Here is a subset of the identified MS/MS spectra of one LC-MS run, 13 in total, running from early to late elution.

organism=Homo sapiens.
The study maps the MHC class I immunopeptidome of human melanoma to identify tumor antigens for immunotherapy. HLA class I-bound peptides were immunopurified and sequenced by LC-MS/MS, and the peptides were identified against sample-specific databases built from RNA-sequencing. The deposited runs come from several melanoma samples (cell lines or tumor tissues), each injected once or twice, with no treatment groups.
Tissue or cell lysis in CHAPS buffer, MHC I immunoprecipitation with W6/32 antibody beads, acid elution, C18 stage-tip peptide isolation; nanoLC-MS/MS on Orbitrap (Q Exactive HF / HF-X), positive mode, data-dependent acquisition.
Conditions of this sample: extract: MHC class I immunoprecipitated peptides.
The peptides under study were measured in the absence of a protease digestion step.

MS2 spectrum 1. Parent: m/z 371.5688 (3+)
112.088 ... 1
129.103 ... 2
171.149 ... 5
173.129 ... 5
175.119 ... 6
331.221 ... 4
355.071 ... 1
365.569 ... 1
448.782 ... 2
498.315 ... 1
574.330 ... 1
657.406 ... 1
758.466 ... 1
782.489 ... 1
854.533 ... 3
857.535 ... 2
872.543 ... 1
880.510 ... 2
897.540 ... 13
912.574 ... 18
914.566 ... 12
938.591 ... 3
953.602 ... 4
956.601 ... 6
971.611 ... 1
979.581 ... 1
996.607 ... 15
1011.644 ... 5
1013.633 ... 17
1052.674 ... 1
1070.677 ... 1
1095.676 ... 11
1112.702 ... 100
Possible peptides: {"TVVRPEKKR": "almost certain"}
Molecular formula: C48H89N17O13; Precursor error: +1.8 ppm; Bond coverage: 4 of 8; Protein: E3 ubiquitin-protein ligase RNF113A (RNF113A, O15541); Organism: Homo sapiens
Annotated peaks: 112.088 (Imm-R-NH3) | 173.129 (a2) | 175.119 (y1) | 365.569 (precursor-H2O³⁺) | 657.406 (y5) | 912.574 (y7) | 1011.644 (y8)

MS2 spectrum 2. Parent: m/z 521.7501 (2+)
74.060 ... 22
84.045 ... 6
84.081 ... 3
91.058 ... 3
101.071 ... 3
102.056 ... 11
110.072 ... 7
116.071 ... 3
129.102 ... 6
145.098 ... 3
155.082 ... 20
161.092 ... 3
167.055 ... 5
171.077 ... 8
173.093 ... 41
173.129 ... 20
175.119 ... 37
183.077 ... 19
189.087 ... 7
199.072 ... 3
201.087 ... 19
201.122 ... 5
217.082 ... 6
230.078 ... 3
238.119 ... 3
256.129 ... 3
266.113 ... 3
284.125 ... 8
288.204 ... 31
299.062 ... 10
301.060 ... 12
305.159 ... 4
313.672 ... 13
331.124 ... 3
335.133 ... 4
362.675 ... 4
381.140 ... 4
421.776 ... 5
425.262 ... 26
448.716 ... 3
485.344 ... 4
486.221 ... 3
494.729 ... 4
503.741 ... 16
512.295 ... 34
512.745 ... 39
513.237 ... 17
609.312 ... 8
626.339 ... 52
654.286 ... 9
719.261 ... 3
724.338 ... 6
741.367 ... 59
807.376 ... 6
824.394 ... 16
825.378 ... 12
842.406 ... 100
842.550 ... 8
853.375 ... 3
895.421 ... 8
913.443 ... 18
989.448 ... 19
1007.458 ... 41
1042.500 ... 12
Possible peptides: {"EATDNSHLR": "almost certain"}
Molecular formula: C41H67N15O17; Precursor error: +1.6 ppm; Bond coverage: 8 of 8; Protein: Squalene monooxygenase (SQLE, Q14534); Organism: Homo sapiens
Annotated peaks: 74.060 (Imm-T) | 84.045 (Imm-E-H2O) | 102.056 (a1) | 110.072 (Imm-H) | 173.093 (a2) | 175.119 (y1) | 183.077 (b2-H2O) | 189.087 (int. TD-CO) | 199.072 (int. TD-H2O) | 201.087 (b2) | 217.082 (int. TD) | 230.078 (int. DN) | 284.125 (b3-H2O) | 288.204 (y2) | 305.159 (y5-NH3²⁺) | 313.672 (y5²⁺) | 331.124 (int. TDN) | 362.675 (y6-NH3²⁺) | 425.262 (y3) | 448.716 (y8-NH3²⁺) | 512.295 (y4) | 512.745 (precursor-H2O²⁺) | 513.237 (precursor-NH3²⁺) | 609.312 (y5-NH3) | 626.339 (y5) | 724.338 (y6-NH3) | 741.367 (y6) | 824.394 (y7-H2O) | 825.378 (y7-NH3) | 842.406 (y7) | 913.443 (y8) | 1042.500 (precursor)

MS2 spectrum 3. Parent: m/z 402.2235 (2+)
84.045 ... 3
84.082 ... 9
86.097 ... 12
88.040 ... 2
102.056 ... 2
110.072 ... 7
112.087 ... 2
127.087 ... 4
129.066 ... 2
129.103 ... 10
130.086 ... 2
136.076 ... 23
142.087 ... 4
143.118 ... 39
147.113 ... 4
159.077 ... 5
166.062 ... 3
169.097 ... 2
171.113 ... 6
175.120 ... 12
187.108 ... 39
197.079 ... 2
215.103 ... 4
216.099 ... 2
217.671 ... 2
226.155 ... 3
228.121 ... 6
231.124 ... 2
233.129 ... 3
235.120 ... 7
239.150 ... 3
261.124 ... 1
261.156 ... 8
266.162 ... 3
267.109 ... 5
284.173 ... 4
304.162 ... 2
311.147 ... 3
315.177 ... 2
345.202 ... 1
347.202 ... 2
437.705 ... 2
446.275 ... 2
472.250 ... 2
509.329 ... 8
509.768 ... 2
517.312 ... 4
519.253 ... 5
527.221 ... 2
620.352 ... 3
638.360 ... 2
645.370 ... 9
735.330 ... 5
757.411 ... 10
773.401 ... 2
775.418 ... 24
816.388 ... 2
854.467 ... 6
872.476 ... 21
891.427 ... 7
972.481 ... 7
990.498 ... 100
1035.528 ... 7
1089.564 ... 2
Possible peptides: {"SAGAAVTAR": "highly likely"}
Molecular formula: C32H58N12O12; Precursor error: +3.4 ppm; Bond coverage: 6 of 8; Protein: Endoplasmic reticulum junction formation protein lunapark (LNPK, Q9C0E8); Organism: Homo sapiens
Annotated peaks: 112.087 (Imm-R-NH3) | 159.077 (b2) | 175.120 (y1) | 216.099 (b3) | 347.202 (y3) | 446.275 (y4) | 517.312 (y5) | 645.370 (y7)

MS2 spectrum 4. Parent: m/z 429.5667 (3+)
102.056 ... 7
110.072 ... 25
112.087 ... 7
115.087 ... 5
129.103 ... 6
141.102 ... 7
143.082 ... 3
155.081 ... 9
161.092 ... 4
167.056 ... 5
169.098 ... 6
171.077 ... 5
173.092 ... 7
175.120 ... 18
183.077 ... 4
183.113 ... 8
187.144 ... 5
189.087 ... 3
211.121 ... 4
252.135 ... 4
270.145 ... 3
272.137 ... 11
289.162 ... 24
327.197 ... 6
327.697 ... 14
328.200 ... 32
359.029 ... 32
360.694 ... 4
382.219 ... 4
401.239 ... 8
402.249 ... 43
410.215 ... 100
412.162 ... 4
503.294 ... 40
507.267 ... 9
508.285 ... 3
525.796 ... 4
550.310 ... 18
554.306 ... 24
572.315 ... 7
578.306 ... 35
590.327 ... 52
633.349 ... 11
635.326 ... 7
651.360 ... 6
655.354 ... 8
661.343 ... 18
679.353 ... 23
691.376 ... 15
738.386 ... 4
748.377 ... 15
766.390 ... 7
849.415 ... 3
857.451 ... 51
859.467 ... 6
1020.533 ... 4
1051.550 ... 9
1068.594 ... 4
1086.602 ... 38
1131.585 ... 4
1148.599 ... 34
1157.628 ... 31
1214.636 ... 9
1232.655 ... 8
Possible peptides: {"EAARPATSTLNR": "almost certain"}
Molecular formula: C52H91N19O19; Precursor error: +3.4 ppm; Bond coverage: 9 of 11; Protein: Eukaryotic translation initiation factor 4 gamma 1 (EIF4G1, Q04637); Organism: Homo sapiens
Annotated peaks: 102.056 (a1) | 112.087 (Imm-R-NH3) | 115.087 (int. AA-CO) | 141.102 (int. PA-CO) | 143.082 (int. AA) | 161.092 (int. TS-CO) | 169.098 (int. PA) | 171.077 (int. TS-H2O) | 173.092 (a2) | 175.120 (y1) | 183.077 (b2-H2O) | 189.087 (int. TS) | 252.135 (int. PAT-H2O) | 270.145 (int. PAT) | 272.137 (y2-NH3) | 289.162 (y2) | 402.249 (y3) | 410.215 (b4-H2O) | 503.294 (y4) | 507.267 (b5-H2O) | 508.285 (y9²⁺) | 572.315 (y5-H2O) | 578.306 (b6-H2O) | 590.327 (y5) | 679.353 (b7-H2O) | 691.376 (y6) | 766.390 (b8-H2O) | 859.467 (y8) | 1068.594 (y10-H2O) | 1086.602 (y10)

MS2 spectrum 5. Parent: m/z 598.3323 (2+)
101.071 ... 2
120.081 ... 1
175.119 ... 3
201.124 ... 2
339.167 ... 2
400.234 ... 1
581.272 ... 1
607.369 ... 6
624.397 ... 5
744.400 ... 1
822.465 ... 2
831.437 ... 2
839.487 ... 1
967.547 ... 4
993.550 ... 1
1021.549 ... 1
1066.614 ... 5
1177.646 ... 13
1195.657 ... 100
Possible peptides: {"EVQSQPPRVR": "almost certain"}
Molecular formula: C50H86N18O16; Precursor error: +2.6 ppm; Bond coverage: 5 of 9; Protein: Ras GTPase-activating protein-binding protein 2 (G3BP2, Q9UN86); Organism: Homo sapiens
Annotated peaks: 101.071 (Imm-Q) | 175.119 (y1) | 201.124 (a2) | 339.167 (b3-H2O) | 607.369 (y5-NH3) | 624.397 (y5) | 822.465 (y7-NH3) | 839.487 (y7) | 967.547 (y8) | 993.550 (a9) | 1021.549 (b9) | 1066.614 (y9) | 1195.657 (precursor)

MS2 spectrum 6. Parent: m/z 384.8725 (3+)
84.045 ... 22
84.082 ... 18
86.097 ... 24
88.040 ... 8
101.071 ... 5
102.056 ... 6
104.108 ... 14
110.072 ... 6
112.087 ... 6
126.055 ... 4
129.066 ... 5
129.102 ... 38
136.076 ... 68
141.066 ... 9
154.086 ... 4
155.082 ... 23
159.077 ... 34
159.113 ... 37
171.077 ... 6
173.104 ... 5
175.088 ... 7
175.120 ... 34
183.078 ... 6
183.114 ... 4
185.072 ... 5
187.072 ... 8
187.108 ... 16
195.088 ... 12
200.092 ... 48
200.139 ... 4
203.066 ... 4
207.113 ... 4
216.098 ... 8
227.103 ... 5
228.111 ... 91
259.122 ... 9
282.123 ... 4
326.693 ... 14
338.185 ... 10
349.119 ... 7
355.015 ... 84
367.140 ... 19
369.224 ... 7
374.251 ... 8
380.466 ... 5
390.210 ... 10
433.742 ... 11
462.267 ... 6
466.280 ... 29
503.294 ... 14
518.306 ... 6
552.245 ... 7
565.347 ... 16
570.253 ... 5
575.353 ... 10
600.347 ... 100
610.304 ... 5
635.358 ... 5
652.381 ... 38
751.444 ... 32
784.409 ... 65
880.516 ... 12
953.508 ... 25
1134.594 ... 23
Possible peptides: {"QASDVSVKYR": "almost certain"}
Molecular formula: C49H81N15O17; Precursor error: +1.9 ppm; Bond coverage: 8 of 9; Protein: Nucleoprotein TPR (TPR, P12270); Organism: Homo sapiens
Annotated peaks: 84.045 (Imm-Q-NH3) | 84.082 (Imm-K-NH3) | 88.040 (Imm-D) | 101.071 (a1) | 112.087 (Imm-R-NH3) | 136.076 (Imm-Y) | 175.120 (y1) | 183.078 (b2-NH3) | 326.693 (y5²⁺) | 338.185 (y2) | 433.742 (y7²⁺) | 466.280 (y3) | 565.347 (y4) | 570.253 (b6-H2O) | 635.358 (y5-NH3) | 652.381 (y5) | 751.444 (y6) | 953.508 (y8)

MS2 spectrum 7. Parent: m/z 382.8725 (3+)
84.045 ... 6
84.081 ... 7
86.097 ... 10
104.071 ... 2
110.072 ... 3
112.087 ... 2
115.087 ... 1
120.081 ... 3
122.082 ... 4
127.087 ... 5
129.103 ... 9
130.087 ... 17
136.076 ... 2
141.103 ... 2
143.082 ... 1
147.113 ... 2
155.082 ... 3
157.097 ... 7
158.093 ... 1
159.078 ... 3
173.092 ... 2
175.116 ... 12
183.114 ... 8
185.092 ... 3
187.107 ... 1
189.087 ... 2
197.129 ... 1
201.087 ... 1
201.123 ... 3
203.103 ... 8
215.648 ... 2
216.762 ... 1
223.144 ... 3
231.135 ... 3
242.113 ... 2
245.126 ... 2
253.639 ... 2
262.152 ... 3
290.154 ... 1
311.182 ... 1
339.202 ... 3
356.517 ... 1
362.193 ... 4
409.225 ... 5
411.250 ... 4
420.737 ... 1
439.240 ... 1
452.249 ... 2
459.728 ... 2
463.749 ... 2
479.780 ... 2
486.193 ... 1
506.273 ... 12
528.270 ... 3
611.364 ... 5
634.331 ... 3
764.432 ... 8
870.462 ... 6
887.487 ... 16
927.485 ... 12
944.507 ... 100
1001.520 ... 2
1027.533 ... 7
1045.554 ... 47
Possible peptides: {"TTGPRQPFSR": "almost certain"}
Molecular formula: C49H79N17O15; Precursor error: +1.3 ppm; Bond coverage: 6 of 9; Protein: Centrosomal protein of 170 kDa protein B (CEP170B, Q9Y4F5); Organism: Homo sapiens
Annotated peaks: 84.045 (Imm-Q-NH3) | 112.087 (Imm-R-NH3) | 120.081 (Imm-F) | 127.087 (int. GP-CO) | 155.082 (int. GP) | 158.093 (y1-NH3) | 159.078 (int. TG) | 185.092 (b2-H2O) | 203.103 (b2) | 242.113 (b3-H2O) | 245.126 (y2-NH3) | 253.639 (y4²⁺) | 262.152 (y2) | 311.182 (int. GPR) | 439.240 (int. GPRQ) | 463.749 (y8-H2O²⁺) | 506.273 (y4) | 634.331 (y5) | 870.462 (y7-NH3) | 887.487 (y7) | 927.485 (y8-NH3) | 944.507 (y8) | 1045.554 (y9)

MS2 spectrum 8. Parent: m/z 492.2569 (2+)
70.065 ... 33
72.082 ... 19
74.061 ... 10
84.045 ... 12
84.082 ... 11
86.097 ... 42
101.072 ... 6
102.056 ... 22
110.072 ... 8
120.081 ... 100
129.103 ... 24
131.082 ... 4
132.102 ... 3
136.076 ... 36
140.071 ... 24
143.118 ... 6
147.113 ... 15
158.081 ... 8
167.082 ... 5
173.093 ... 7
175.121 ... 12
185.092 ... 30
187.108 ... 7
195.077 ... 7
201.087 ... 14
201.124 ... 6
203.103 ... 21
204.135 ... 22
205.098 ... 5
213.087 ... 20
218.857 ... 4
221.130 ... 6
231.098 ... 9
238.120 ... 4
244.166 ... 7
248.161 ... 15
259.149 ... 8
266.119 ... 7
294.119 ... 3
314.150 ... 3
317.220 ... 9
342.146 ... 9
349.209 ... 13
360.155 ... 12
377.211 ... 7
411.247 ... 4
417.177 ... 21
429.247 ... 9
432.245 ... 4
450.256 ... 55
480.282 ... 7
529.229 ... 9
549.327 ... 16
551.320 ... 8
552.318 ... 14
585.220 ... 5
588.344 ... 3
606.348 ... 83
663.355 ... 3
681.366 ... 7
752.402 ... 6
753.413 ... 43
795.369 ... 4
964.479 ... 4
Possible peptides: {"ETFGVTTTK": "almost certain"}
Molecular formula: C43H70N10O16; Precursor error: +2.2 ppm; Bond coverage: 7 of 8; Protein: Little elongation complex subunit 2 (ICE2, Q659A1); Organism: Homo sapiens
Annotated peaks: 72.082 (Imm-V) | 74.061 (Imm-T) | 84.045 (Imm-E-H2O) | 84.082 (Imm-K-NH3) | 102.056 (a1) | 120.081 (Imm-F) | 129.103 (y1-H2O) | 147.113 (y1) | 201.124 (int. VT) | 203.103 (a2) | 205.098 (int. FG) | 213.087 (b2-H2O) | 231.098 (b2) | 248.161 (y2) | 349.209 (y3) | 360.155 (b3-H2O) | 377.211 (y7²⁺) | 417.177 (b4-H2O) | 432.245 (y4-H2O) | 450.256 (y4) | 549.327 (y5) | 606.348 (y6) | 753.413 (y7)

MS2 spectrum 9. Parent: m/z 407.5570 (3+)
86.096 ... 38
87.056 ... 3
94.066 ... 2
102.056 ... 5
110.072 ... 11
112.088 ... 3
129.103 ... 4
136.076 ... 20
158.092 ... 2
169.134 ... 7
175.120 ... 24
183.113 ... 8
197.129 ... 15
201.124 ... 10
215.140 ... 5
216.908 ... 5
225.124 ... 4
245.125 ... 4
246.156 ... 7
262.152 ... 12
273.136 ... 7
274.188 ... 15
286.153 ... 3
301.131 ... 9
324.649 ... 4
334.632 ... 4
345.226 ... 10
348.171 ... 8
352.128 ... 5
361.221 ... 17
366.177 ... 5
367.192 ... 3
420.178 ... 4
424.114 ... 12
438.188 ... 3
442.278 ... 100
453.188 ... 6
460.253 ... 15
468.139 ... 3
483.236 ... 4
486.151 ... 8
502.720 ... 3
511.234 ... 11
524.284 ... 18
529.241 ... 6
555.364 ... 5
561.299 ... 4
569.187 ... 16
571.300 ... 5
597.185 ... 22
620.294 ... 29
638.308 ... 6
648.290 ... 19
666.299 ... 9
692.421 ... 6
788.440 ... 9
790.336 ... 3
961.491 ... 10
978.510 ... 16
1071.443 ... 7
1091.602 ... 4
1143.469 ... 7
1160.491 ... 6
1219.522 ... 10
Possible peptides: {"EVHYHLPVAR": "almost certain"}
Molecular formula: C56H85N17O14; Precursor error: +2.4 ppm; Bond coverage: 8 of 9; Protein: Msx2-interacting protein (SPEN, Q96T58); Organism: Homo sapiens
Annotated peaks: 86.096 (Imm-L/I) | 102.056 (a1) | 110.072 (Imm-H) | 112.088 (Imm-R-NH3) | 136.076 (Imm-Y) | 158.092 (y1-NH3) | 169.134 (int. PV-CO) | 175.120 (y1) | 197.129 (int. PV) | 201.124 (a2) | 246.156 (y2) | 273.136 (int. HY-CO) | 301.131 (int. HY) | 324.649 (b5-H2O²⁺) | 345.226 (y3) | 348.171 (b3-H2O) | 366.177 (b3) | 438.188 (int. HYH) | 442.278 (y4) | 511.234 (b4-H2O) | 529.241 (b4) | 555.364 (y5) | 638.308 (a5) | 648.290 (b5-H2O) | 666.299 (b5) | 692.421 (y6) | 1091.602 (y9)

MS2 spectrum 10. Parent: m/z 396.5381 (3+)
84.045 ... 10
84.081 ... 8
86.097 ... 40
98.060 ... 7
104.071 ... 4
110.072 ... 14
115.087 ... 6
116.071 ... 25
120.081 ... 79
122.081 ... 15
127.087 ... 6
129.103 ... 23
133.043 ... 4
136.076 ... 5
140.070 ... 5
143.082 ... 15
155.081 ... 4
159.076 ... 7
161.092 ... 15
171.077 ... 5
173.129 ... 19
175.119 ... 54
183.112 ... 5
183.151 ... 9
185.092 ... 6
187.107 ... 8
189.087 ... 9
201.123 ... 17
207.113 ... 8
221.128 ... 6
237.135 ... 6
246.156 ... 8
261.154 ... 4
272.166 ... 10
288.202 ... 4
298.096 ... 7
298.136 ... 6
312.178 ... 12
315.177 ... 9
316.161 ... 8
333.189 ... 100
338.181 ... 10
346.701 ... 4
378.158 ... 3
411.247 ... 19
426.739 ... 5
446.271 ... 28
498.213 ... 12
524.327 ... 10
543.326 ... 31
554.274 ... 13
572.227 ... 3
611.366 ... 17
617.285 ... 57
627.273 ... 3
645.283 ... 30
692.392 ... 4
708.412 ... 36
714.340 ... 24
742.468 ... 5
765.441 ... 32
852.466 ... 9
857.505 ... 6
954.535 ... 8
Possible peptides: {"GTVHCFPISAR": "almost certain"}
Molecular formula: C52H82N16O14S; Precursor error: +0.6 ppm; Bond coverage: 7 of 10; Protein: Ran-binding protein 10 (RANBP10, Q6VN20); Organism: Homo sapiens
Annotated peaks: 86.097 (Imm-L/I) | 110.072 (Imm-H) | 120.081 (Imm-F) | 159.076 (b2) | 173.129 (int. TV-CO) | 175.119 (y1) | 183.112 (int. TV-H2O) | 201.123 (int. TV) | 237.135 (int. VH) | 246.156 (y2) | 272.166 (y5²⁺) | 315.177 (y3-H2O) | 316.161 (y3-NH3) | 333.189 (y3) | 338.181 (int. TVH) | 446.271 (y4) | 498.213 (b5) | 543.326 (y5) | 617.285 (a6) | 627.273 (b6-H2O) | 645.283 (b6)

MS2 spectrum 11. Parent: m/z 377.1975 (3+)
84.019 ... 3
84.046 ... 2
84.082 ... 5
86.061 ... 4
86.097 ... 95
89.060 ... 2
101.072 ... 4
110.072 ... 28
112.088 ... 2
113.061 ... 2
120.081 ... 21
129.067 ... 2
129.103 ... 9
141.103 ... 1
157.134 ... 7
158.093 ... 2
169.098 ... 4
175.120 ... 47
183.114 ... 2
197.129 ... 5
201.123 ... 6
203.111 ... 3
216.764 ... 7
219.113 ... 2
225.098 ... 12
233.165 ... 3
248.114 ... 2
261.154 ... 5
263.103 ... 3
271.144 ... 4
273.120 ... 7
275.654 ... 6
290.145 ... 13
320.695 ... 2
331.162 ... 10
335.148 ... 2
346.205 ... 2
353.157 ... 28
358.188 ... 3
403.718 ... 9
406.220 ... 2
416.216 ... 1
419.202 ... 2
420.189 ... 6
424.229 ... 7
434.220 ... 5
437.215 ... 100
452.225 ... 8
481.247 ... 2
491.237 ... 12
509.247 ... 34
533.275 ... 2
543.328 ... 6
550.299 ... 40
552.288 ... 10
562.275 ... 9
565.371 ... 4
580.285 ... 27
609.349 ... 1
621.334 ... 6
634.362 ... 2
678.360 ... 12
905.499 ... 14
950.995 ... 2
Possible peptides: {"HSAGVGAIFDR": "almost certain"}
Molecular formula: C49H76N16O15; Precursor error: +2.7 ppm; Bond coverage: 8 of 10
Annotated peaks: 86.097 (Imm-L/I) | 101.072 (int. AG-CO) | 110.072 (Imm-H) | 112.088 (Imm-R-NH3) | 120.081 (Imm-F) | 129.067 (int. AG) | 158.093 (y1-NH3) | 175.120 (y1) | 219.113 (y3²⁺) | 225.098 (b2) | 263.103 (int. FD) | 273.120 (y2-NH3) | 275.654 (y4²⁺) | 290.145 (y2) | 335.148 (b4-H2O) | 353.157 (b4) | 419.202 (y3-H2O) | 420.189 (y3-NH3) | 424.229 (a5) | 434.220 (b5-H2O) | 437.215 (y3) | 452.225 (b5) | 491.237 (b6-H2O) | 509.247 (b6) | 533.275 (y4-NH3) | 550.299 (y4) | 552.288 (a7) | 562.275 (b7-H2O) | 580.285 (b7) | 621.334 (y5) | 678.360 (y6)

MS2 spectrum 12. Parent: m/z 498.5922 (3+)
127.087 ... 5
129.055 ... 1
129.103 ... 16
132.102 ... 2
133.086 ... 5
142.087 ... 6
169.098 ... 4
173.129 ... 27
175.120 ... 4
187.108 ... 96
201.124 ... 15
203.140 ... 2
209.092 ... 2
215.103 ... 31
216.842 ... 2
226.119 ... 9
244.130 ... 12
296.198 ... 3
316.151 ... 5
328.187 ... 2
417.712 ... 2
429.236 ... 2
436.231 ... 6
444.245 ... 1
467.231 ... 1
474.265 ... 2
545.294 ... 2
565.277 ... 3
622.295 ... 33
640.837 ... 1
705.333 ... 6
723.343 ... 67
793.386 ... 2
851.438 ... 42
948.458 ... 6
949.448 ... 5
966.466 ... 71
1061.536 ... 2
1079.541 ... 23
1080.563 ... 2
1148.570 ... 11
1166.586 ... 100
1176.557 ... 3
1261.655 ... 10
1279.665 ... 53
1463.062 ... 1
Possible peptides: {"DVISIDKTGENFR": "almost certain"}
Molecular formula: C64H104N18O23; Precursor error: +1.7 ppm; Bond coverage: 10 of 12; Protein: Small ribosomal subunit protein eS4, X isoform (RPS4X, P62701); Organism: Homo sapiens
Annotated peaks: 173.129 (int. IS-CO) | 175.120 (y1) | 187.108 (a2) | 201.124 (int. IS) | 215.103 (b2) | 244.130 (int. DK) | 316.151 (int. SID) | 328.187 (b3) | 417.712 (y7-NH3²⁺) | 429.236 (int. ISID) | 436.231 (y3) | 444.245 (int. SIDK) | 565.277 (y4) | 622.295 (y5) | 705.333 (y6-H2O) | 723.343 (y6) | 851.438 (y7) | 948.458 (y8-H2O) | 966.466 (y8) | 1061.536 (y9-H2O) | 1079.541 (y9) | 1148.570 (y10-H2O) | 1166.586 (y10) | 1261.655 (y11-H2O) | 1279.665 (y11)

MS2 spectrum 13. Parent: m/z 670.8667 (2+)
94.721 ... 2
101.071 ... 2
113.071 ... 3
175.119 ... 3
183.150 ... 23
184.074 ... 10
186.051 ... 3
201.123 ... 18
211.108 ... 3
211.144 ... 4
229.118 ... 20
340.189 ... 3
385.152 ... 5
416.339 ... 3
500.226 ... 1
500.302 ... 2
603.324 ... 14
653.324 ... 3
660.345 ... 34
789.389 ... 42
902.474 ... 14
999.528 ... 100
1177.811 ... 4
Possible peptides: {"EVLPIEGPPSFR": "almost certain"}
Molecular formula: C62H97N15O18; Precursor error: +3.9 ppm; Bond coverage: 7 of 11; Protein: RAB6A-GEF complex partner protein 2 (RGP1, Q92546); Organism: Homo sapiens
Annotated peaks: 175.119 (y1) | 183.150 (int. LP-CO) | 201.123 (a2) | 211.108 (b2-H2O) | 211.144 (int. LP) | 229.118 (b2) | 340.189 (int. PIE) | 603.324 (y5) | 660.345 (y6) | 789.389 (y7) | 902.474 (y8) | 999.528 (y9)